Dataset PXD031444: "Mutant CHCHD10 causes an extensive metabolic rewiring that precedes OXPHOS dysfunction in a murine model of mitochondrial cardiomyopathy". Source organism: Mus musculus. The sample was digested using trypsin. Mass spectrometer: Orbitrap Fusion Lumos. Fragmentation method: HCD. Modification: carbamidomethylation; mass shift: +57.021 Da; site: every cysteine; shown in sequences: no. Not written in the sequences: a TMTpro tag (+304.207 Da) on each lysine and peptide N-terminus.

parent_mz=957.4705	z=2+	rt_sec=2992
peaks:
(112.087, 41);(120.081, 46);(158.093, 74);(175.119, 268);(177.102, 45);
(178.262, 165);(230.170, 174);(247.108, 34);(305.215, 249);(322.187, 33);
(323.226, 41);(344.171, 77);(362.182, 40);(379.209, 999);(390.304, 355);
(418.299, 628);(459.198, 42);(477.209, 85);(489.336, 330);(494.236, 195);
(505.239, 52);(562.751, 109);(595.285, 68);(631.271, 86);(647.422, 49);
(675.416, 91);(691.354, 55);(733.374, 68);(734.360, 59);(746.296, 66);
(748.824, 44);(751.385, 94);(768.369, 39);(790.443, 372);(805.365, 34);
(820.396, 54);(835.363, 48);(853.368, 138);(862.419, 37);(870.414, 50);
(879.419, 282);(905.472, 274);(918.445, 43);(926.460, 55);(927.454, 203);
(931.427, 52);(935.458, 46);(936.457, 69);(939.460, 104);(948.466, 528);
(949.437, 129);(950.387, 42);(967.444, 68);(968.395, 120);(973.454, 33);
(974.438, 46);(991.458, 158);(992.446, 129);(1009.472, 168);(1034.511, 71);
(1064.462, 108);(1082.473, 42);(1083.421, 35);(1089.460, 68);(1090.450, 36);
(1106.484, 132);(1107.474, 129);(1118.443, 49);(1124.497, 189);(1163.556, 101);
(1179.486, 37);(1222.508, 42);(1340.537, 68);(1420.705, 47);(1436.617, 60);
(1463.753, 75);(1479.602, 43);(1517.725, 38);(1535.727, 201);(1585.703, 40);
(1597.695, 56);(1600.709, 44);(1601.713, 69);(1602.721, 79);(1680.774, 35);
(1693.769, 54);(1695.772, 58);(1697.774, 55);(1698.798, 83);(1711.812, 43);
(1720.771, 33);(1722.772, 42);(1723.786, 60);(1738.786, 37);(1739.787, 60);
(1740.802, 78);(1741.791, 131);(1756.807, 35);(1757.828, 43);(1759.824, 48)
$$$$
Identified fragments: 175.119 [y1 +R], 322.187 [y2 +F], 379.209 [y3 +G], 494.236 [y4 +D], 751.385 [y6 +TR], 1009.472 [y8 +EE], 505.239 [y8++], 1124.497 [y9 +D], 562.751 [y9++], 748.824 [y12++ +AWD], 418.299 [b1 +I], 489.336 [b2 +A], 675.416 [b3 +W], 790.443 [b4 +D], 905.472 [b5 +D], 1034.511 [b6 +E], 1163.556 [b7 +E], 1420.705 [b9 +TR], 1535.727 [b10 +D], 768.369 [b10++], 870.414 [b12++ +GF], 158.093 [y1-NH3], 362.182 [y3-NH3], 477.209 [y4-NH3], 733.374 [y6-H2O], 734.360 [y6-NH3], 862.419 [y7-H2O], 991.458 [y8-H2O], 992.446 [y8-NH3], 1106.484 [y9-H2O], 1107.474 [y9-NH3], 1222.508 [y10-NH3], 1479.602 [y12-NH3], 1517.725 [b10-H2O], 390.304 [a1], 647.422 [a3], 948.466 [parent-H2O++], 112.087 [imm. R-NH3], 120.081 [imm. F], 305.215 [whole tag]
Candidate: IAWDDEETRDGFR [99%]
Modifications: only the fixed ones; Elemental formula: C77[13C]7H125N21[15N]2O28; Theoretical neutral mass: 1912.9240 Da; Backbone bonds with an ion: 11 of 12; Neutral mass: 1912.926 Da